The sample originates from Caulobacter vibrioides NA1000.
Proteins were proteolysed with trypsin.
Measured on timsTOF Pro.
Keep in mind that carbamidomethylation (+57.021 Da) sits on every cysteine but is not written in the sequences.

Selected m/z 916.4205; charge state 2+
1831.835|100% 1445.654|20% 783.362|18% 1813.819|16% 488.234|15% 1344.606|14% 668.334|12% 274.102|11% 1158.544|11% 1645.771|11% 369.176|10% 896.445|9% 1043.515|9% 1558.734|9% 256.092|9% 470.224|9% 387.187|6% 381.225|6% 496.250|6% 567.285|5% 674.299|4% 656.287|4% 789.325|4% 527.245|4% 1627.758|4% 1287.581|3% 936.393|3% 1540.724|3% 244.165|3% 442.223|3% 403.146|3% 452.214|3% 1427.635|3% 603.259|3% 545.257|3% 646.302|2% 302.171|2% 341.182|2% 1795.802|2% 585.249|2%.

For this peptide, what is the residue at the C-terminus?
Lysine, written K.

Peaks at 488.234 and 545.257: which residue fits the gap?
The spacing comes out at 57.023. That corresponds to glycine (G), residue mass 57.021.

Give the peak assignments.
244.17 [y2+], 256.09 [b3-H2O+], 274.10 [b3+], 302.17 [internal SLT], 369.18 [b4-H2O+], 381.23 [y3+], 387.19 [b4+], 403.15 [internal TGED], 470.22 [b5-H2O+], 488.23 [b5+], 496.25 [y4+], 527.25 [b6-H2O+], 545.26 [b6+], 567.29 [y5+], 646.30 [a7+], 656.29 [b7-H2O+], 668.33 [y6+], 674.30 [b7+], 783.36 [y7+], 789.33 [b8+], 896.45 [y8+], 936.39 [b9+], 1043.52 [y9+], 1158.54 [y10+], 1287.58 [y11+], 1344.61 [y12+], 1427.64 [y13-H2O+], 1445.65 [y13+], 1540.72 [y14-H2O+], 1558.73 [y14+], 1627.76 [y15-H2O+], 1645.77 [y15+], 1831.84 [p+]

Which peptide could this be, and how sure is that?
  DASLTGEDFLDTADHPK: 99%

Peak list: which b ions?
b3, b4, b5, b6, b7, b8 and b9.

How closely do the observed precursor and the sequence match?
theoretical_mz=916.4209; error=-0.4 ppm.

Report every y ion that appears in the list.
y2, y3, y4, y5, y6, y7, y8, y9, y10, y11, y12, y13, y14 and y15.

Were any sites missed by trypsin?
Missed sites: 0.